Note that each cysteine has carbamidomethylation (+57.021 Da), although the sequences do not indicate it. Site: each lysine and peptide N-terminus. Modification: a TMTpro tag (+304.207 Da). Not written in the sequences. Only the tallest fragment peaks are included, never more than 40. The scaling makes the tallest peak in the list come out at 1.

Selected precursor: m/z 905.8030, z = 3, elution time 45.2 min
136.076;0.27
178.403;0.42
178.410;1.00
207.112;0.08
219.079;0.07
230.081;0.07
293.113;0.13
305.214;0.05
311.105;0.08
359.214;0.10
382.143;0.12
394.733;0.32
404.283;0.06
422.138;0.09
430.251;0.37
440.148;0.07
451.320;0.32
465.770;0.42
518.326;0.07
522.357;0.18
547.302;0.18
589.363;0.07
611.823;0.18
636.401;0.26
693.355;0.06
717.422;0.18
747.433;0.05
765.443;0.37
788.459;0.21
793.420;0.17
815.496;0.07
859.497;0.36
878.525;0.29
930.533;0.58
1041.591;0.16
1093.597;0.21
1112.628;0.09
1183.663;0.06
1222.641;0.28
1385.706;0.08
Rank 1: VNAQAAAYEYM(+15.99)AAYIENAK
Assignment confidence: 99%
Other contenders: none
Mods: oxidation on M11
Calculated monoisotopic mass: 2714.3871 Da
Error: +0.0 ppm
Matched intensity: 58%
Bond coverage: 18 of 18
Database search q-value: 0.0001
Peak assignments: 930.533 b7; 765.443 y4; 859.497 b6; 451.320 y1; 878.525 y5; 1222.641 b9; 136.076 immonium Y; 636.401 y3; 1093.597 b8; 788.459 b5; 522.357 y2; 717.422 b4; 1041.591 y6; 293.113 int(YE); 382.143 int(YM(+15.99)A); 1112.628 y7; 422.138 int(EYM(+15.99)-H2O); 311.105 int(YM(+15.99)); 1385.706 b10; 589.363 b3; 518.326 b2; 219.079 int(M(+15.99)A); 440.148 int(EYM(+15.99)); 404.283 b1; 1183.663 y8; 747.433 y4-H2O; 305.214 whole tag

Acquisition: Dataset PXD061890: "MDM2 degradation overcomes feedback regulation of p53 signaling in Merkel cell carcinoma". The biological source of the sample is Homo sapiens. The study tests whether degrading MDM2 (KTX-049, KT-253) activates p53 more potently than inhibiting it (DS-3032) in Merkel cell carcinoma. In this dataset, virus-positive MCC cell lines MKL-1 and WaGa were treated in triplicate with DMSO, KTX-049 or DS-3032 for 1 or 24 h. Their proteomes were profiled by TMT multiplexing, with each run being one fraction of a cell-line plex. Cells lysed in 8 M urea/EPPS, reduced (TCEP), alkylated (iodoacetamide), methanol-chloroform precipitated, trypsin digested, TMT labelled and fractionated; analysed on Orbitrap Fusion Lumos. The peptides result from digestion with trypsin. Mass spectrometer: Orbitrap Fusion Lumos. Fragmentation method: HCD.